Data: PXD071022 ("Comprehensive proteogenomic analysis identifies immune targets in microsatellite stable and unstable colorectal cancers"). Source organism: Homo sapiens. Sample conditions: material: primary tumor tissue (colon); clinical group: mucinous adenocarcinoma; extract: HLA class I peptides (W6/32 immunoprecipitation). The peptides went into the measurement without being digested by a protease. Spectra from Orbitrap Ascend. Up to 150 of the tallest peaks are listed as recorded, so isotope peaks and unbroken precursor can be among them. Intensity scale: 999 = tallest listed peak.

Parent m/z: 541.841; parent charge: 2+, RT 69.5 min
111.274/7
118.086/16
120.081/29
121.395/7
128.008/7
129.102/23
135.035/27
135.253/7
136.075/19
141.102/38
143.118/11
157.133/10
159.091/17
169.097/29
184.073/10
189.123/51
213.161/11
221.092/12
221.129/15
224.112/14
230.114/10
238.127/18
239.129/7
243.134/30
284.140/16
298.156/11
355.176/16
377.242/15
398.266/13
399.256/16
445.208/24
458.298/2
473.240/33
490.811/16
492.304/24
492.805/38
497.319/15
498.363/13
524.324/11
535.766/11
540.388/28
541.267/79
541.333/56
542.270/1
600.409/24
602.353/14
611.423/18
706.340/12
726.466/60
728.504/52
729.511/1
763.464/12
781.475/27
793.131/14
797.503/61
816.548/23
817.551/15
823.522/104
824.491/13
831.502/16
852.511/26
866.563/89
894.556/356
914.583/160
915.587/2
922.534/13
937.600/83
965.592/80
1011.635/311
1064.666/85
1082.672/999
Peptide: APWKKGLIAV (confidence 99%)
PTMs: none
Bonds covered: 7 of 9
From protein: Platelet endothelial cell adhesion molecule (PECAM1, P16284)
Location: 597-606
Protein's organism: Homo sapiens
Stretches of unproven order: K5-L7
Fragment matches: 118.086 [y1] | 141.102 [a2] | 159.091 [imm. W] | 169.097 [b2] | 189.123 [y2] | 355.176 [b3] | 600.409 [y6] | 728.504 [y7] | 729.511 [y7 isotope] | 763.464 [b7-H2O] | 781.475 [b7] | 866.563 [a8] | 894.556 [b8] | 914.583 [y8] | 915.587 [y8 isotope] | 937.600 [a9] | 965.592 [b9] | 1011.635 [y9] | 1082.672 [p]